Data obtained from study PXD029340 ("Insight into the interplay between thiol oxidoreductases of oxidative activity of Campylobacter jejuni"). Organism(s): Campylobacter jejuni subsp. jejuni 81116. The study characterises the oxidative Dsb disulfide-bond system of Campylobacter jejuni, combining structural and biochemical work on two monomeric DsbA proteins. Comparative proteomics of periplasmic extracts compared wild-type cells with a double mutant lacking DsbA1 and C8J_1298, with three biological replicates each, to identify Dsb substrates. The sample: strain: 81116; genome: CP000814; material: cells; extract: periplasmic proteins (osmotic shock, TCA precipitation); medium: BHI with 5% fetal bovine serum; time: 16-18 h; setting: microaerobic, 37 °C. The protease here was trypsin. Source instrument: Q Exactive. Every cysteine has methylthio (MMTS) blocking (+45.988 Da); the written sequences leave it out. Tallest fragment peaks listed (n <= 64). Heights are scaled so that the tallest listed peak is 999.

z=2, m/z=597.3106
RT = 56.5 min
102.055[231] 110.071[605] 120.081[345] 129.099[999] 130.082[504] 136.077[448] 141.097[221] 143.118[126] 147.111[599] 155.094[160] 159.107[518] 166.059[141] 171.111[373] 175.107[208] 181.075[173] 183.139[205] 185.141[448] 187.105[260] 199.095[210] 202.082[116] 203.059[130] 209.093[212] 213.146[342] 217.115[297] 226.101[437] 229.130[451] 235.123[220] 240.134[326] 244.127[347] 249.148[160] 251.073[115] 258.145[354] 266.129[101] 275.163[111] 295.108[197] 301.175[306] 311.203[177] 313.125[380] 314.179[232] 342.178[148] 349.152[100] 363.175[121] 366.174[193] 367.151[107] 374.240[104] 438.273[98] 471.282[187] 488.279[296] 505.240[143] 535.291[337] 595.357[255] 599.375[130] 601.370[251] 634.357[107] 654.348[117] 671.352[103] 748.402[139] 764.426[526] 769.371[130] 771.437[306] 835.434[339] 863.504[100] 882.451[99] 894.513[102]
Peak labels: 147.111: y1, 374.240: y3, 488.279: y4, 601.370: y5, 764.426: y6, 863.504: y7, 102.055: a1, 136.077: imm. Y
Sequences that fit:
- ENSVYINNIK 99%
Precursor error: -1.8 ppm; Explained intensity: 16%; Cleavages seen: 6 of 9; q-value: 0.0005; Neutral mass: 1192.607 Da
Another precursor seems to contribute: VLVLDTDYKK [z=2] - 438.273: y3, 654.348: y5, 769.371: y6, 882.451: y7